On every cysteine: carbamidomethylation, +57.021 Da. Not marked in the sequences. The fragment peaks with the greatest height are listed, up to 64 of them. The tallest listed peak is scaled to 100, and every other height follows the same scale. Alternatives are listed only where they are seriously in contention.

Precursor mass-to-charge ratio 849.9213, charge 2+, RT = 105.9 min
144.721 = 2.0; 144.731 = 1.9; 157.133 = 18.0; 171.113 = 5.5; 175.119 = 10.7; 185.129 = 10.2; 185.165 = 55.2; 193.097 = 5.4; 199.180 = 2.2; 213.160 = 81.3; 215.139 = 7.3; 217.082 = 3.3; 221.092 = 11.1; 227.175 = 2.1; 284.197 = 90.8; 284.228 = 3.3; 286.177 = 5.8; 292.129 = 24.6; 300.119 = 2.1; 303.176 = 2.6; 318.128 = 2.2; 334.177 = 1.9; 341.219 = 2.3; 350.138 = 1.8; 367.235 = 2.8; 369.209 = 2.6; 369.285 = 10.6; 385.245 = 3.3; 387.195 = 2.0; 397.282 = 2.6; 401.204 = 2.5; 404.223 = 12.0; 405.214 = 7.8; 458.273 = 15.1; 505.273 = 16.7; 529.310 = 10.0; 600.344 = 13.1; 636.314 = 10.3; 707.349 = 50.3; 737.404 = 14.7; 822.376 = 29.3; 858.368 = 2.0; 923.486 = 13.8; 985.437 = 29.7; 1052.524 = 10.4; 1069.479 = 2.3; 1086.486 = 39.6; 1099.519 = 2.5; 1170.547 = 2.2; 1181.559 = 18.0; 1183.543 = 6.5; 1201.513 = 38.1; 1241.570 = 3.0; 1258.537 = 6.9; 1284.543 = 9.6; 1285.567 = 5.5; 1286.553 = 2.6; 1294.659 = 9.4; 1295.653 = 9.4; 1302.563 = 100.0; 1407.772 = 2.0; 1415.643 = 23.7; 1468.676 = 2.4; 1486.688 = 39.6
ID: IVAITDTYDAMTTQR
ID confidence: confident
Elemental formula: C72H119N19O26S | Calculated mass: 1697.8294 Da | Matched intensity: 76% | Backbone bonds with an ion: 13 of 14 | Neutral mass: 1697.828 Da
Peak labels:
internal AI-28: 157.133
internal VA: 171.113
y(1): 175.119
internal AI: 185.129
a(2): 185.165
b(2): 213.160
internal IT: 215.139
internal TD: 217.082
b(3): 284.197
internal AIT: 286.177
internal TDT-18: 300.119
y(2): 303.176
internal TDT: 318.128
a(4): 369.285
internal VAIT: 385.245
y(3)-17: 387.195
b(4): 397.282
internal AITD: 401.204
y(3): 404.223
y(4): 505.273
y(5): 636.314
y(6): 707.349
y(7): 822.376
y(8): 985.437
y(9): 1086.486
y(10): 1201.513
y(11)-18: 1284.543
y(11): 1302.563
y(12): 1415.643
y(13)-18: 1468.676
y(13): 1486.688

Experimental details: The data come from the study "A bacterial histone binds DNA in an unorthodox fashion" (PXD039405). Conditions of this sample: organism: Bdellovibrio bacteriovorus; material: cells; extract: whole cell extract; method: Q Exactive, HCD, 120 min gradient. Peptides were generated by digestion with trypsin. The fragmentation method was HCD.